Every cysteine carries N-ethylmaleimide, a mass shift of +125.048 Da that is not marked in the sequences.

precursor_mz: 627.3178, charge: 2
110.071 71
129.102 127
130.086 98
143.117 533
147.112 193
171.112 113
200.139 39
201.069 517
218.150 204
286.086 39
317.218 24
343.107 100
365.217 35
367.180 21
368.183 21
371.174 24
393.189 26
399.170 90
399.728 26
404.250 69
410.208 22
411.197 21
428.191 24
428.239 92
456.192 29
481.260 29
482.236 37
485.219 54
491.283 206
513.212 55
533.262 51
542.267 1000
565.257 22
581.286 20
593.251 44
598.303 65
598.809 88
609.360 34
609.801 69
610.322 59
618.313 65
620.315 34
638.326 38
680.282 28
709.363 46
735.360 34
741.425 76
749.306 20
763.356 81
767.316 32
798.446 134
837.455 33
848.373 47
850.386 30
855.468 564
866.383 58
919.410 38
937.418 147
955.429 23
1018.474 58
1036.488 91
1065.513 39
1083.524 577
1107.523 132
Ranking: {"GLCGGIHSSVAK": "99%"}
Mods: only the fixed ones; Chemical formula: C53H88N16O17S; Precursor error: -1.9 ppm; Share of listed intensity explained: 80%; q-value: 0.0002; Neutral mass: 1252.621 Da; Order not shown by the fragments: I6-H7
Peak identities: 110.07: immonium H, 129.10: y1-H2O, 130.09: y1-NH3, 143.12: a2, 147.11: y1, 171.11: b2, 200.14: y2-H2O, 218.15: y2, 286.09: internal CG, 317.22: y3, 343.11: internal CGG, 371.17: a3, 399.17: b3, 399.73: y8 2+, 404.25: y4, 411.20: internal HSSV, 428.24: y9 2+, 456.19: b4, 485.22: a5, 491.28: y5, 513.21: b5, 533.26: y10-H2O 2+, 542.27: y10 2+, 598.81: y11 2+, 618.31: parent-H2O 2+, 735.36: a7, 741.43: y7, 763.36: b7, 798.45: y8, 837.46: y9-H2O, 850.39: b8, 855.47: y9, 919.41: b9-H2O, 937.42: b9, 1018.47: b10-H2O, 1036.49: b10, 1065.51: y10-H2O, 1083.52: y10, 1107.52: b11

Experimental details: Species listed for the study: Yarrowia lipolytica and Rhodotorula toruloides. Sample conditions: strain: IFO0880; material: cells; method: label-free data-dependent acquisition, Orbitrap Fusion Lumos. The peptides come from proteins digested with trypsin. Method used for fragmentation: HCD.